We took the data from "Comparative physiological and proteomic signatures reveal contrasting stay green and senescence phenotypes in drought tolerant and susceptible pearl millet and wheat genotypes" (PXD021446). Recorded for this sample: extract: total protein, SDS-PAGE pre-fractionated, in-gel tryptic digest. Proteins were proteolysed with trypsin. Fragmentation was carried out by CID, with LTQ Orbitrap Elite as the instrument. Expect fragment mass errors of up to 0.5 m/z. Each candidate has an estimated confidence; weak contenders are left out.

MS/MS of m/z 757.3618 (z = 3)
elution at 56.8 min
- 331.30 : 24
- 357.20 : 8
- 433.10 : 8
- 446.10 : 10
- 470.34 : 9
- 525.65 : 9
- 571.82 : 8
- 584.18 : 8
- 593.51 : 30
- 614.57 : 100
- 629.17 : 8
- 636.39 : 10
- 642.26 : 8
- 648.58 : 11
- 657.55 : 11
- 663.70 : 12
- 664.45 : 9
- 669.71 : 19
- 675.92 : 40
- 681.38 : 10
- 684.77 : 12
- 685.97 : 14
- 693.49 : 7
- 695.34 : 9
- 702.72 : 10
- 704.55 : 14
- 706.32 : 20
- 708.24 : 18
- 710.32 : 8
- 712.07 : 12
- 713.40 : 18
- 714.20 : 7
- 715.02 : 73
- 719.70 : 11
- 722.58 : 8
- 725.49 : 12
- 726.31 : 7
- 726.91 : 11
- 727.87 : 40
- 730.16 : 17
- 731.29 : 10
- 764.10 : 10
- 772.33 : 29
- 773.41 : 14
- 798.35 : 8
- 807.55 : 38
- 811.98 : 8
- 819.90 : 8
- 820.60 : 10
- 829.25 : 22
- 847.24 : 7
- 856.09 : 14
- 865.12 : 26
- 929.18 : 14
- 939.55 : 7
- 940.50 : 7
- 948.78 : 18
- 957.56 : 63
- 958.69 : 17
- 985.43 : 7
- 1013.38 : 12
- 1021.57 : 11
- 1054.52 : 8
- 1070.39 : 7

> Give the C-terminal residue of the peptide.
Arginine, R.

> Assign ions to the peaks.
mz,ion
331.30,y3 +GVR
614.57,y6 +PAD
772.33,y8 +GT
764.10,y15^2
807.55,y16^2 +S
865.12,y17^2 +D
929.18,y18^2 +Q
1021.57,y20^2 +QG
357.20,b3 +LDQ
593.51,b11^2
685.97,b13^2 +QG
829.25,b16^2 +QGT
648.58,b12-H2O^2 or y13-H2O^2
957.56,y10 or b9
773.41,y8 iso1

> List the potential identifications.
LDQGQDSGRLDQGQGTPADGVR - 0.99

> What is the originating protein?
SHSP domain-containing protein (CFC21_006253, A0A9R1DBF6, Triticum aestivum), residues 151 to 172.

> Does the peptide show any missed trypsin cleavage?
1, after R9.